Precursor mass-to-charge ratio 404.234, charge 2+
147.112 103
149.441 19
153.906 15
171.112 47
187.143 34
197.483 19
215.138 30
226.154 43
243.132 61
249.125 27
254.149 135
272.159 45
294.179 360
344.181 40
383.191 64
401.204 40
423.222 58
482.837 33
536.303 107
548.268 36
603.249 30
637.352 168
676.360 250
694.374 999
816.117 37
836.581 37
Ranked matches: {"IGTLEFK": "99%"}
PTMs: none
Molecular formula: C38H62N8O11
Calculated mass: 806.4538 Da
Share of listed intensity explained: 86%
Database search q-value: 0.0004
Observed mass: 806.453 Da
Assignments: y1 = 147.112; b2 = 171.112; internal-TL-CO = 187.143; internal-TL = 215.138; internal-LE = 243.132; b3-H2O = 254.149; b3 = 272.159; y2 = 294.179; internal-TLE = 344.181; y3 = 423.222; y4 = 536.303; y5 = 637.352; y6-H2O = 676.360; y6 = 694.374

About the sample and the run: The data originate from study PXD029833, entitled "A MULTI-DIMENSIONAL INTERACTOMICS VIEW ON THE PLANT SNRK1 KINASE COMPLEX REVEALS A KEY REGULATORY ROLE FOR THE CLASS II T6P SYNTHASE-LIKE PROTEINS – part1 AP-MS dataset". The sample is from Arabidopsis thaliana. Digestion was done with trypsin.